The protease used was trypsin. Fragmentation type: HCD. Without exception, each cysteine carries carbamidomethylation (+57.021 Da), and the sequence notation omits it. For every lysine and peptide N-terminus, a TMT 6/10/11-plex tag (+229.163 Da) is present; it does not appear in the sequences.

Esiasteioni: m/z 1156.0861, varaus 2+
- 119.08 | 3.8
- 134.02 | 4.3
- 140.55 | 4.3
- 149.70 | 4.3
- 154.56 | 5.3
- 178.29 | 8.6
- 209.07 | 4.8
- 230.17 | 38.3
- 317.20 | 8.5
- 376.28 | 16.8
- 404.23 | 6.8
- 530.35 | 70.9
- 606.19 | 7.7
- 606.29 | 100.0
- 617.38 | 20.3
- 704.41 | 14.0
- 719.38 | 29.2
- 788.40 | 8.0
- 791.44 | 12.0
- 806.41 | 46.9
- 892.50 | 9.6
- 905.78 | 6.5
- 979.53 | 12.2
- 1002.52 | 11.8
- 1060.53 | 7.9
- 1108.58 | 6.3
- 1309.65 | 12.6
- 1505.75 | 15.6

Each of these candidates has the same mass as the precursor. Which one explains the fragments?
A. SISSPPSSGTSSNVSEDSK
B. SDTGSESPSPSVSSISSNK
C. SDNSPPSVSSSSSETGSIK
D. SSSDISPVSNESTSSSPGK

SSSDISPVSNESTSSSPGK, choice D. Matched b and y ions: 2 for A, 2 for B, 2 for C and 16 for D.

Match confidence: 0.99
Fragment ions: 230.17 = whole tag; 317.20 = b1; 376.28 = y1; 404.23 = b2; 530.35 = y3; 606.29 = b4; 617.38 = y4; 704.41 = y5; 719.38 = b5; 788.40 = b6-H2O; 791.44 = y6; 806.41 = b6; 892.50 = y7; 979.53 = y8; 1002.52 = b8; 1108.58 = y9; 1309.65 = y11; 1505.75 = y13